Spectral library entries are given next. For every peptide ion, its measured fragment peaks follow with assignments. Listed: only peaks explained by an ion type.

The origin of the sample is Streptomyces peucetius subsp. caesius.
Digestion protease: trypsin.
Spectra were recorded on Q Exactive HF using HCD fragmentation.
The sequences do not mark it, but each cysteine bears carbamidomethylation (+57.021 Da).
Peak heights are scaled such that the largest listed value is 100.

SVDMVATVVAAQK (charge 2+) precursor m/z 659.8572
104.053 7 immonium M
129.102 25 y1-H2O+
130.086 7 y1-NH3+
147.112 10 y1+
159.113 92 a2+
187.108 38 b2+
219.080 19 internal-DM-CO
247.075 24 internal-DM
258.146 12 y2-NH3+
275.173 10 y2+
302.135 100 b3+
346.144 12 internal-VDM
346.211 19 y3+
371.229 6 internal-VATV
415.165 12 b4-H2O+
417.244 26 y4+
433.175 11 b4+
516.315 23 y5+
615.384 7 y6+
716.433 19 y7+
787.470 51 y8+
886.542 20 y9+
1132.609 8 y11+
P(correct): 99%